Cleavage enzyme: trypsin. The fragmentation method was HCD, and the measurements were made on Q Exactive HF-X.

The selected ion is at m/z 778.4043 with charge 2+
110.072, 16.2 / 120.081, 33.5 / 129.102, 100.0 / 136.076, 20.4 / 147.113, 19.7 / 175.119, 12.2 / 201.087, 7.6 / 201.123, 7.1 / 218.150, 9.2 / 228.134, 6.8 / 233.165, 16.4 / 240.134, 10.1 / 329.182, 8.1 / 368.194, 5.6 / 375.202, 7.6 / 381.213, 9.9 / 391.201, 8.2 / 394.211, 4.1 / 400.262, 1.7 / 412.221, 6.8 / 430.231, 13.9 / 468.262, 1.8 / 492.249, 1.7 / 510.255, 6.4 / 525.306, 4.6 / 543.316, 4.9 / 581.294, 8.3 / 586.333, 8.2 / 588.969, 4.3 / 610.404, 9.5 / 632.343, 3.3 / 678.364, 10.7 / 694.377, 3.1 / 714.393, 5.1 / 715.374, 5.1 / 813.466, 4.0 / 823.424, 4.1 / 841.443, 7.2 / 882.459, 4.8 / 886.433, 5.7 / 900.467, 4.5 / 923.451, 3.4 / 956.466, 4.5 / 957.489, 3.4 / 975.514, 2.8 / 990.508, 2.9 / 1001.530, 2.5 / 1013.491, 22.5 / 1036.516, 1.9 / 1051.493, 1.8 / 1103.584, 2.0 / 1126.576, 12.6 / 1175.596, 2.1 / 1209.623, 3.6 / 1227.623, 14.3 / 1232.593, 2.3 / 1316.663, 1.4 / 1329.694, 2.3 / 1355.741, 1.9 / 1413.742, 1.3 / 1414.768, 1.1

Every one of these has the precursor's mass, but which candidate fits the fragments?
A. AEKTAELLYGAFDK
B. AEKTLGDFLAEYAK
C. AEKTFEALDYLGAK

Option B.

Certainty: 0.99
Fragment assignments: y1-H2O (129.10), imm. F (120.08), y9 (1013.49), imm. Y (136.08), y1 (147.11), y11 (1227.62), b4 (430.23), y10 (1126.58), y12^2+ (678.36), y3 (381.21), y2 (218.15), y5 (581.29), b3 (329.18), b2 (201.09), y7 (841.44), y2-NH3 (201.12), b4-H2O (412.22), y4 (510.26), b5 (543.32), b5-H2O (525.31), y8 (956.47), y7-H2O (823.42), y11-H2O (1209.62), y6 (694.38), b9 (975.51), b11 (1175.60), y4-H2O (492.25)